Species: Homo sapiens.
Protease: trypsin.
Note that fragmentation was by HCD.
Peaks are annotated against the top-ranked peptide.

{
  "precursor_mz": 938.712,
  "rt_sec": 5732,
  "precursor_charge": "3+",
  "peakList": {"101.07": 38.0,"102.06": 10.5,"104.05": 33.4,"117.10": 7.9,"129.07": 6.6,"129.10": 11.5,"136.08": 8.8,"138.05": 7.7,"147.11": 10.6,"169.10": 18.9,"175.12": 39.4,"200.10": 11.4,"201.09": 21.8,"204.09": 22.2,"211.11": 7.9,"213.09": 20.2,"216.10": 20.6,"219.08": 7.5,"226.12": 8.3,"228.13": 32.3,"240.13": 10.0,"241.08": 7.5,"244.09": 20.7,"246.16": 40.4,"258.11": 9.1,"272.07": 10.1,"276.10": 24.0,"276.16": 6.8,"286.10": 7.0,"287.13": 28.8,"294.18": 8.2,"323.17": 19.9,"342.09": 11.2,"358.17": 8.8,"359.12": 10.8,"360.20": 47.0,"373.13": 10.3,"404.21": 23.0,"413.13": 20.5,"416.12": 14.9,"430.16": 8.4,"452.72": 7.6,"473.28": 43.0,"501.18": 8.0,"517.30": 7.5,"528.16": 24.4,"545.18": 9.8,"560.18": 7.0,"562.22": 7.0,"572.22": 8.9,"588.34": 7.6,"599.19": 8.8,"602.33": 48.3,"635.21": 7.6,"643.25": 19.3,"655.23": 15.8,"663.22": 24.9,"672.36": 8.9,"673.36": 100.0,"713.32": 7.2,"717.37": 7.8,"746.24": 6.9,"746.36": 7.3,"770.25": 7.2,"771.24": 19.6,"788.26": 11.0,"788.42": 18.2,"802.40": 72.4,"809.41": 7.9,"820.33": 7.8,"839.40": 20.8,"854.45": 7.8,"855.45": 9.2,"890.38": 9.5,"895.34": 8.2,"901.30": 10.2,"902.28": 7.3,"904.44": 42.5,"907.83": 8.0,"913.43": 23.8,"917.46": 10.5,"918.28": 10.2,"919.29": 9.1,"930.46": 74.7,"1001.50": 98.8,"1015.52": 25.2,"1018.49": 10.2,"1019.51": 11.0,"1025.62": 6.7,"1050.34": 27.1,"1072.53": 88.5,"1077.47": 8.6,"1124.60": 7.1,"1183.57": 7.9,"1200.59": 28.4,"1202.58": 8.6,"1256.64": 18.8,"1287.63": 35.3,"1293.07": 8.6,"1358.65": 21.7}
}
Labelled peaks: 175.12 is y1 | 246.16 is y2 | 360.20 is y3 | 473.28 is y4 | 602.33 is y5 | 673.36 is y6 | 802.40 is y7 | 930.46 is y8 | 1001.50 is y9 | 1072.53 is y10 | 1200.59 is y11 | 1287.63 is y12 | 1358.65 is y13 | 244.09 is b2 | 359.12 is b3 | 430.16 is b4 | 545.18 is b5 | 788.26 is b7 | 1050.34 is b9 | 913.43 is y8-17 | 1183.57 is y11-17 | 342.09 is b3-17 | 413.13 is b4-17 | 528.16 is b5-17 | 655.23 is b6-18 | 770.25 is b7-18 | 771.24 is b7-17 | 901.30 is b8-18 | 902.28 is b8-17 | 101.07 is a1 | 216.10 is a2 | 129.07 is internal-AG | 200.10 is internal-QA | 201.09 is internal-EA | 219.08 is internal-M(+15.99)A | 228.13 is internal-IN | 258.11 is internal-QE | 276.10 is internal-M(+15.99)AG | 287.13 is internal-ASQ | 358.17 is internal-ASQA | 102.06 is imm. E | 104.05 is imm. M
Assignment: QDDADQDMMM(+15.99)AGMASQAAQEAEINAR 0.80; or QDDADQDMM(+15.99)MAGMASQAAQEAEINAR 0.05
Protein match: Laminin subunit gamma-1 (LAMC1, P11047)
Position in protein: 1479-1504
Organism: Homo sapiens
Neutral mass: 2813.114 Da